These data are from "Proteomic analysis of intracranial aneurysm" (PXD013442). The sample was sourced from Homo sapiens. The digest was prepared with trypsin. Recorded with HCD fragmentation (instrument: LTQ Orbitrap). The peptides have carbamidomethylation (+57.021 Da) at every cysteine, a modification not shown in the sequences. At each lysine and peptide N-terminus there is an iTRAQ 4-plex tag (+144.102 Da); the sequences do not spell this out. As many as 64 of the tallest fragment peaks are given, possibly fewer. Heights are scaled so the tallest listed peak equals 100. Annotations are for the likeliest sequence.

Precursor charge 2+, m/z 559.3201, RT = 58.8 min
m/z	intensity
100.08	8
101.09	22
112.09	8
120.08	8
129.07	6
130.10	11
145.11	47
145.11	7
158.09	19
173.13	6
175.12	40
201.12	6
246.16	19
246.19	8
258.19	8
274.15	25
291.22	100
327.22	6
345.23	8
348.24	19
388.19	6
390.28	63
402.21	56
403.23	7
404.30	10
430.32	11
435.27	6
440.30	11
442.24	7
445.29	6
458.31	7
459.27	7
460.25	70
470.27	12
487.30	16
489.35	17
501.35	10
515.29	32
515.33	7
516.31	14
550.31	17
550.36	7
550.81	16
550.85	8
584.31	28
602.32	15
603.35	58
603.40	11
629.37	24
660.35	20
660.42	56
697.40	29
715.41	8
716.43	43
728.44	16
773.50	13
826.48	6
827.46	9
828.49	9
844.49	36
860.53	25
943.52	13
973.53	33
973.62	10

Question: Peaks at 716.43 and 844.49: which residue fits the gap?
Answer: The spacing of 128.06 matches glutamine (Q), whose residue mass is 128.06.

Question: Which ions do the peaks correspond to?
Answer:
- 175.12: y1 +R
- 403.23: y3 +LD
- 516.31: y4 +L
- 603.35: y5 +S
- 716.43: y6 +L
- 844.49: y7 +Q
- 274.15: b1 +E
- 402.21: b2 +Q
- 515.29: b3 +L
- 602.32: b4 +S
- 715.41: b5 +L
- 828.49: b6 +L
- 943.52: b7 +D
- 158.09: y1-NH3
- 826.48: y7-H2O
- 827.46: y7-NH3
- 584.31: b4-H2O
- 697.40: b5-H2O
- 246.16: a1
- 487.30: a3
- 550.31: prec-H2O^2
- 550.81: prec-NH3^2
- 173.13: internal LS-CO
- 201.12: internal LS
- 112.09: immonium R-NH3
- 145.11: tag ion

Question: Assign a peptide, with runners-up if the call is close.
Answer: EQLSLLDR
Match confidence: confident, 99%

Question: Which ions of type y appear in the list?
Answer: y1, y3, y4, y5, y6 and y7.

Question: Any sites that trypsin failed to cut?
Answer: It has none.

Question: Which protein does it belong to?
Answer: Alpha-1-antichymotrypsin (SERPINA3, P01011), residues 145 to 152.

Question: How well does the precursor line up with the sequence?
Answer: The calculated m/z is 559.3203, so the error is -0.4 ppm.